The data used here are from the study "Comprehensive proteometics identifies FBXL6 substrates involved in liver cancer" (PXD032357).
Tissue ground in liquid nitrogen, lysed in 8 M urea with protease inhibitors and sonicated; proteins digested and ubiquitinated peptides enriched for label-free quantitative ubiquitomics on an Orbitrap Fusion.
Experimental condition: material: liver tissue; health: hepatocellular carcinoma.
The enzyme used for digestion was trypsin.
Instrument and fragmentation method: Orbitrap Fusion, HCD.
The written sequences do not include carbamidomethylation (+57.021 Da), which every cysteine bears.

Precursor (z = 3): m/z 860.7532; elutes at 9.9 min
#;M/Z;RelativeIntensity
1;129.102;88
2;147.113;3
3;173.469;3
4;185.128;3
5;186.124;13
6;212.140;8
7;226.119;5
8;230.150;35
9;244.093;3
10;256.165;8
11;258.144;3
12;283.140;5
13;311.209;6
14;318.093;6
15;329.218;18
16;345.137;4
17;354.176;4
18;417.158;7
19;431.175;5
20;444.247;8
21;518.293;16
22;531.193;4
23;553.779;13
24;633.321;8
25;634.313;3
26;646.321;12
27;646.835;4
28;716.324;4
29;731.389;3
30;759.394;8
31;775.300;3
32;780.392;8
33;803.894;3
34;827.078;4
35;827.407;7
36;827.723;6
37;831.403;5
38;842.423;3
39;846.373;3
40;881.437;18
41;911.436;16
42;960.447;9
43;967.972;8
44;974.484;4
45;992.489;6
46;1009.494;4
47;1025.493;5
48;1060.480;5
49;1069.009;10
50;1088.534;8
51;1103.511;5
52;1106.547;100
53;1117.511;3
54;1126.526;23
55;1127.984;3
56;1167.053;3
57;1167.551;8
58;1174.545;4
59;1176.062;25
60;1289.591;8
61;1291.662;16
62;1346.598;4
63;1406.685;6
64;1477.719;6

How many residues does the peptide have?
22 residues long.

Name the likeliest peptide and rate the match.
- TKVDSDITNEADGKPQTFDK(gg)EK, very high, 99%

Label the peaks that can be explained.
m/z 129.102: y1-H2O
m/z 147.113: y1
m/z 186.124: internal GK
m/z 212.140: b2-H2O
m/z 226.119: internal PQ
m/z 230.150: b2
m/z 244.093: internal NE
m/z 258.144: y2-H2O
m/z 311.209: b3-H2O
m/z 318.093: internal DSD
m/z 329.218: b3
m/z 431.175: internal DSDI
m/z 444.247: b4
m/z 518.293: y3
m/z 553.779: y8++
m/z 633.321: y4
m/z 731.389: a7
m/z 759.394: b7
m/z 780.392: y5
m/z 803.894: y13++
m/z 831.403: internal PQTFDK(gg)
m/z 842.423: b8-H2O
m/z 881.437: y6
m/z 911.436: y15++
m/z 967.972: y16++
m/z 974.484: b9
m/z 1009.494: y7
m/z 1025.493: y17++
m/z 1060.480: y18-NH3++
m/z 1069.009: y18++
m/z 1088.534: y8-H2O
m/z 1103.511: b10
m/z 1106.547: y8
m/z 1117.511: y19-H2O++
m/z 1126.526: y19++
m/z 1167.053: y20-H2O++
m/z 1167.551: y20-NH3++
m/z 1174.545: b11
m/z 1176.062: y20++
m/z 1289.591: b12
m/z 1291.662: y10
m/z 1346.598: b13
m/z 1406.685: y11
m/z 1477.719: y12

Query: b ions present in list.
b2, b3, b4, b7, b9, b10, b11, b12 and b13.

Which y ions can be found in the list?
y1, y3, y4, y5, y6, y7, y8, y10, y11, y12, y13, y15, y16, y17, y18, y19 and y20.